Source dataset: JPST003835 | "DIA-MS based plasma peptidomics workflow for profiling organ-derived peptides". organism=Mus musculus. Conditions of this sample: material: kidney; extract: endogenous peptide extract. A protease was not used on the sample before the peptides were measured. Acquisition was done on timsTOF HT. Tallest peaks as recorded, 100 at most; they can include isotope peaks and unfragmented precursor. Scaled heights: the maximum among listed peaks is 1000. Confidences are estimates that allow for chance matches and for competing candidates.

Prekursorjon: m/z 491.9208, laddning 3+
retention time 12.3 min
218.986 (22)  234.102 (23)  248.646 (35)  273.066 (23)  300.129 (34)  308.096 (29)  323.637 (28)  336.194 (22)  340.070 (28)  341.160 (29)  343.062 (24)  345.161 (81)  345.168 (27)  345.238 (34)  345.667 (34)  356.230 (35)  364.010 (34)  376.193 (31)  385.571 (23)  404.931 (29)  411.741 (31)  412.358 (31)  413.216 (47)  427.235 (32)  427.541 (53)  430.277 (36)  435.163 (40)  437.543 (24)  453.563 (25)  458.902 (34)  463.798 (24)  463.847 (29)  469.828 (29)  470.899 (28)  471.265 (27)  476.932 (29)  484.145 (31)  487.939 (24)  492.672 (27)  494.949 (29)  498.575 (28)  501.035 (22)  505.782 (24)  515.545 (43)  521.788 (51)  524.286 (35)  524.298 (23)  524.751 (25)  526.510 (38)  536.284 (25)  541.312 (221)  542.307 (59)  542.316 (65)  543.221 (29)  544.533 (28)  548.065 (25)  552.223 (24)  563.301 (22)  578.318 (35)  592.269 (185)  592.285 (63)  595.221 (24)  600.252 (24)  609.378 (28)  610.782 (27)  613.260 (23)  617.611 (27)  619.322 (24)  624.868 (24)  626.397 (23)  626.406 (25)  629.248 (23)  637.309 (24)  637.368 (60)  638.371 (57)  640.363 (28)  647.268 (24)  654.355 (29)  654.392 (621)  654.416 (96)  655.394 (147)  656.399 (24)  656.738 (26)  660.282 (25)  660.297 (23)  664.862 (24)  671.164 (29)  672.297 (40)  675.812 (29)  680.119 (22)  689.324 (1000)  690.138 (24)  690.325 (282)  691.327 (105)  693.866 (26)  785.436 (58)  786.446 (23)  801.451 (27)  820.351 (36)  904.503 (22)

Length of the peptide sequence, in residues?
13 amino acid residues.

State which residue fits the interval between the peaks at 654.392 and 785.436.
Observed difference: 131.044. Matching residue: methionine (M). Residue mass: 131.040.

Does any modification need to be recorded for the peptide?
No.

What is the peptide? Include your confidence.
KLNGQLMPSERNS (prob. 0.99)

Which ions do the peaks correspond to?
300.129 int. NGQ | 345.161 y6++ | 356.230 b3+ | 376.193 y3+ | 413.216 int. LNGQ | 524.286 b5-NH3+ | 541.312 b5+ | 542.316 b5+ isotope | 592.269 y5+ | 619.322 b11-NH3++ | 626.397 a6+ | 637.368 b6-NH3+ | 654.392 b6+ | 655.394 b6+ isotope | 656.399 b6+ 2nd isotope | 672.297 y6-NH3+ | 689.324 y6+ | 690.325 y6+ isotope | 691.327 y6+ 2nd isotope | 785.436 b7+ | 786.446 b7+ isotope | 820.351 y7+

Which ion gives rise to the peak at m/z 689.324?
Assignment for m/z 689.324: y6+, i.e. the last 6 residues (PSERNS), charge 1+.